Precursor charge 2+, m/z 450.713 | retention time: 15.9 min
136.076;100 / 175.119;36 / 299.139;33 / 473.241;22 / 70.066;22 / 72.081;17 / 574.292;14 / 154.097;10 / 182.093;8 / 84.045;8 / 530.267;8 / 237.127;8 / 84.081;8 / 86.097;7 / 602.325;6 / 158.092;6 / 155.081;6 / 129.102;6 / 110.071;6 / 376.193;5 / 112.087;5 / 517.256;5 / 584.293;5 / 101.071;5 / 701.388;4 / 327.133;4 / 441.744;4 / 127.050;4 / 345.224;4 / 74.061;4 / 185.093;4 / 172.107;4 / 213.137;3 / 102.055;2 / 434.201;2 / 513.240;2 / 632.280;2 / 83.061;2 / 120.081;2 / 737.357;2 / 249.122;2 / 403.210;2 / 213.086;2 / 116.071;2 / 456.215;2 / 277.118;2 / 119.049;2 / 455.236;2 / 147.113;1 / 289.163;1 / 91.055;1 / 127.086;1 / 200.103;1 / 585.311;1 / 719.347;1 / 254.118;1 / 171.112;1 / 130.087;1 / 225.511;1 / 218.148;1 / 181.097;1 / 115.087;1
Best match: YYTPSNR, probability 99%
Modified residues: none
Chemical formula: C40H57N11O13
Monoisotopic mass: 899.4137 Da
Explained intensity: 62%
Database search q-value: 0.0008
Measured neutral mass: 899.411 Da
Matched peaks: 70.066 (immonium P), 74.061 (immonium T), 112.087 (immonium R-NH3), 136.076 (immonium Y), 158.092 (y1-NH3), 175.119 (y1), 185.093 (PS internal), 237.127 (y4²⁺), 289.163 (y2), 299.139 (a2), 327.133 (b2), 376.193 (y3), 455.236 (y4-H2O), 456.215 (y4-NH3), 473.241 (y4), 574.292 (y5), 719.347 (y6-H2O), 737.357 (y6)

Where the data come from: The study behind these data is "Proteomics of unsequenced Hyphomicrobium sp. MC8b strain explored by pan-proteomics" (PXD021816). Sample organism: Hyphomicrobium sp. MC8b. Conditions of this sample: strain: MC8b; material: cells; medium: mineral minimal medium; time: exponential phase; genome: PRJEB40967. Proteolysis: trypsin. Measurements were performed with Q Exactive HF as the instrument.